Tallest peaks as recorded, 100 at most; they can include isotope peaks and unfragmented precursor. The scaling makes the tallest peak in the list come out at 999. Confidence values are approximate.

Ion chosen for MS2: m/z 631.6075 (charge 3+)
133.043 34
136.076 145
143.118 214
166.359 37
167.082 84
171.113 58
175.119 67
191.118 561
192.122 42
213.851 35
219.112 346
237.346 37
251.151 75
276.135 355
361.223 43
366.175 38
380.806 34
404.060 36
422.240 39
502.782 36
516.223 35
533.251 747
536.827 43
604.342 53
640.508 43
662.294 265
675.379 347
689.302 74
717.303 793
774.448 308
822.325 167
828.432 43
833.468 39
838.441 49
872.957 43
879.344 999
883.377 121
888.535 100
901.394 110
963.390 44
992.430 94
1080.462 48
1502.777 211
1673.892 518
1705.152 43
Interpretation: LHDMGYPSIGC(+57.02)EPC(+57.02)TR, probability 99%
PTMs: carbamidomethylation on C11 and carbamidomethylation on C14 | Formula: C78H121N23O26S3 | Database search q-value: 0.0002 | Precursor neutral mass: 1891.801 Da | Order not fixed by the main ion series: L1-H2, M4-Y6, P7-S8, P13-T15
Assignments: 133.043 imm(C(cam)), 136.076 imm(Y), 143.118 internal IG-CO, 171.113 internal IG, 175.119 y1+, 251.151 b2+, 366.175 b3+, 516.223 y4-NH3+, 533.251 y4+, 662.294 y5+, 717.303 b6+, 822.325 y6+, 879.344 y7+, 883.377 b8-H2O+, 901.394 b8+, 992.430 y8+

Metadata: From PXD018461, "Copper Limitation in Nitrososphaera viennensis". This one is from Nitrososphaera viennensis EN76. Sample conditions: strain: EN76; material: cells; treatment: copper limitation (TETA chelator); time: 13 days; extract: TRIzol protein extract. Proteolytic enzyme: trypsin. What were the spectra measured on? Q Exactive Plus. The software merged each recognised isotope cluster into one peak at charge 1.